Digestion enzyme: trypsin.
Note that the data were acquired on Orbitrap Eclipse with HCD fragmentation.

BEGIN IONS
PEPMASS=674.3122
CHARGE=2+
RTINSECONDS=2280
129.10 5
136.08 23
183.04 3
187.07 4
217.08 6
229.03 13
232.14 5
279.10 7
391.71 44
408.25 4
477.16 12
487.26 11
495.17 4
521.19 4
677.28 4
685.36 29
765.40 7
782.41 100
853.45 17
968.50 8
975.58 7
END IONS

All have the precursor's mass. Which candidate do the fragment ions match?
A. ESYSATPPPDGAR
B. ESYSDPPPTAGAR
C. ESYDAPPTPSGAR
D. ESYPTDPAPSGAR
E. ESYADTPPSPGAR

ESYDAPPTPSGAR, listed as C. Ion types: b and y; matched: 2 for A, 2 for B, 7 for C, 3 for D and 5 for E.

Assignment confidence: 99%
Explained peaks: 487.26 [y5+] | 685.36 [y7+] | 782.41 [y8+] | 391.71 [y8++] | 853.45 [y9+] | 217.08 [b2+] | 495.17 [b4+] | 765.40 [y8-NH3+] | 477.16 [b4-H2O+] | 187.07 [internal DA] | 279.10 [internal YD] | 136.08 [immonium Y]